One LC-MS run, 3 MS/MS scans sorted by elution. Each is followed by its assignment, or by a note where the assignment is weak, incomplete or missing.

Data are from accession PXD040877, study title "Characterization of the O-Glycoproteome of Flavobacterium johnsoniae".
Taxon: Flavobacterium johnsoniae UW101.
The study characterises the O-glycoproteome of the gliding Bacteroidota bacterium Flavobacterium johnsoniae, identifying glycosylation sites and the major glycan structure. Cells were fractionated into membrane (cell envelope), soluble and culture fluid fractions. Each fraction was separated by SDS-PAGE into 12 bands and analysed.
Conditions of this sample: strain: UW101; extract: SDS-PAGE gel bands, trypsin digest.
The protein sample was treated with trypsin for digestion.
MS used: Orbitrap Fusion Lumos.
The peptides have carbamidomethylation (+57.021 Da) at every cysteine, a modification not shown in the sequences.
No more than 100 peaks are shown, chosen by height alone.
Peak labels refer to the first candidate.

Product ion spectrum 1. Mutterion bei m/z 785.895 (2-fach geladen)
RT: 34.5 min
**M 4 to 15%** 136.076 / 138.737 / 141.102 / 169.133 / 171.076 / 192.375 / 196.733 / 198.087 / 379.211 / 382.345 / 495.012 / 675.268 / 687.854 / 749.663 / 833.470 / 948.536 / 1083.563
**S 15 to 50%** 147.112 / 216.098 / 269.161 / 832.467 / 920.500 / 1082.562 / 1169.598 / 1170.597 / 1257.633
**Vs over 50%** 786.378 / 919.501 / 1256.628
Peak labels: immonium Y = 136.076, b3-18 = 198.087, b3 = 216.098, y7 = 832.467, y7 M+1 = 833.470, y8 = 919.501, y8 M+1 = 920.500, y9 = 1082.562, y9 M+1 = 1083.563, y10 = 1169.598, y10 M+1 = 1170.597, y11 = 1256.628, y11 M+1 = 1257.633
Peptide call: AGSVSSYSP(ox)INAFVR
Assignment confidence: 35%
Other possibilities: n/a

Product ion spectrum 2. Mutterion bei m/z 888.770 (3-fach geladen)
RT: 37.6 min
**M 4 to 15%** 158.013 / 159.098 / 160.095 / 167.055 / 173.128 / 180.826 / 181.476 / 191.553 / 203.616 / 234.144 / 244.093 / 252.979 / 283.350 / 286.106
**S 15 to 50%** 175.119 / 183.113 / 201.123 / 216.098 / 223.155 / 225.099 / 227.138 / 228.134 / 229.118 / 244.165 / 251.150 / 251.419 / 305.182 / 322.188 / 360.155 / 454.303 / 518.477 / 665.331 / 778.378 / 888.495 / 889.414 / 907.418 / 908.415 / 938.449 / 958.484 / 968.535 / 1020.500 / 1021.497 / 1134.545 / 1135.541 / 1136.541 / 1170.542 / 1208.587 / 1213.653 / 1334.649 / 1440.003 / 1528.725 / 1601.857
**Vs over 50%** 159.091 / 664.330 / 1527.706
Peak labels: immonium W = 159.091, immonium W M+1 = 160.095, a2 = 201.123, GAS internal = 216.098, b2 = 229.118, N(deam)GA internal = 244.093, y3 = 305.182, PFD internal = 360.155, y6 = 664.330, y6 M+1 = 665.331, y7 = 778.378, y8 = 907.418, y8 M+1 = 908.415, b9 = 958.484, y9 = 1020.500, y9 M+1 = 1021.497, y10 = 1134.545, y10 M+1 = 1135.541, y10 M+2 = 1136.541, y12 = 1334.649
Peptide call: IDKKN(deam)GAETWGGASLNLENPFDGTK as its M+1 isotope
Assignment confidence: 90%
Other possibilities: n/a
Organism: Flavobacterium johnsoniae; Stretches of unproven order: I1-D2, K3-T9, W10-A13, S14-L15, P20-D22, G23-K25

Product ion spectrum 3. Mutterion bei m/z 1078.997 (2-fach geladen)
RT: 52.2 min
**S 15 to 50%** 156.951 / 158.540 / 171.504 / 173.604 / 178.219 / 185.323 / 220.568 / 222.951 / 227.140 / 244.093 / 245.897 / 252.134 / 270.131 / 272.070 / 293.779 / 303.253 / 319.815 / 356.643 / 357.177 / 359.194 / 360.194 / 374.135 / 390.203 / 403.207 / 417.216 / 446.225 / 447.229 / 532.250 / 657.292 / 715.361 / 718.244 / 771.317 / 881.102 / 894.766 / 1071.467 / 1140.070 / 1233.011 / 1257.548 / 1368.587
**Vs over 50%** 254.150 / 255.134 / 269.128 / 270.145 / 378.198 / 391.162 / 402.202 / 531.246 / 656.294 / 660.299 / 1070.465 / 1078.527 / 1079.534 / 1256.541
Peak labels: b2-18 = 252.134, b2 = 270.145, QDI internal = 357.177, y4 = 378.198, FQD internal = 391.162, b3 = 417.216, y6 = 656.294, y6 M+1 = 657.292, b5 = 660.299, y7 = 771.317, y10 = 1070.465, y10 M+1 = 1071.467, y11 = 1256.541, y11 M+1 = 1257.548
Peptide call: (ac)-INFQDIQWGELDYDGSSK
Assignment confidence: 40%
Other possibilities: n/a